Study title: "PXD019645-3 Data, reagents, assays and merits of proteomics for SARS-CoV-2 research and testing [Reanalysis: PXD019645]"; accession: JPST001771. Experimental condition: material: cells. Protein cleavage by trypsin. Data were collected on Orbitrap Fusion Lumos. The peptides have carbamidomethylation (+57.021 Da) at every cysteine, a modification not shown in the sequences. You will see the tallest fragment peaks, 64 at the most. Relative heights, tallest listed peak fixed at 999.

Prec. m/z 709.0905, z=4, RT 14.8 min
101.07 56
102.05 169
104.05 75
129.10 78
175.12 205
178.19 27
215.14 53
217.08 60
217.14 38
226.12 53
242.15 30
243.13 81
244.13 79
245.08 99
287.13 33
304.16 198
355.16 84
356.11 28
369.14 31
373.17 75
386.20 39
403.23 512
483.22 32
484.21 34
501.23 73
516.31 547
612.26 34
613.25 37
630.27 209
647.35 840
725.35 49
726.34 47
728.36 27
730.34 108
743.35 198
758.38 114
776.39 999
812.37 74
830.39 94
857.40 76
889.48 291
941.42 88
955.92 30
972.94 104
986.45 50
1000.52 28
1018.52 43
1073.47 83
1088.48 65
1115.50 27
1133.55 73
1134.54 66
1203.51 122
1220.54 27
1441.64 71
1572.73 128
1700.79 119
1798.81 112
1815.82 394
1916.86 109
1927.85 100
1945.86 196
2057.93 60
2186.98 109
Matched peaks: 175.12 y1 +R, 304.16 y2 +E, 403.23 y3 +V, 516.31 y4 +L, 647.35 y5 +M, 776.39 y6 +E, 889.48 y7 +L, 1018.52 y8 +E, 1133.55 y9 +D, 244.13 b2 +DK, 373.17 b3 +E, 501.23 b4 +Q, 630.27 b5 +E, 743.35 b6 +L, 830.39 b7 +S, 1088.48 b9 +EE, 1203.51 b10 +D, 730.34 b12²⁺ +KQ, 1572.73 b13 +L, 1700.79 b14 +Q, 1815.82 b15 +D, 972.94 b16²⁺ +E, 2057.93 b17 +L, 2186.98 b18 +E, 287.13 y2-NH3, 386.20 y3-NH3, 758.38 y6-H2O, 1000.52 y8-H2O, 226.12 b2-H2O, 355.16 b3-H2O, 483.22 b4-H2O, 484.21 b4-NH3, 612.26 b5-H2O, 613.25 b5-NH3, 725.35 b6-H2O, 726.34 b6-NH3, 812.37 b7-H2O, 941.42 b8-H2O, 1441.64 b12-H2O, 1798.81 b15-NH3, 1927.85 b16-NH3, 215.14 int. EL-CO, 217.08 int. SE, 242.15 int. QL, 243.13 int. EL, 245.08 int. ED, 101.07 immonium Q, 102.05 immonium E, 104.05 immonium M
Sequences that fit: {"DKEQELSEEDKQLQDELEMLVER": 0.98}
Modified residues: none; Molecular formula: C117H193N31O48S; Monoisotopic mass: 2832.3335 Da; Mass error: -0.2 ppm; Explained intensity: 89%; Backbone bonds with an ion: 19 of 22; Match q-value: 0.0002; Order not fixed by the main ion series: D1-K2, K11-Q12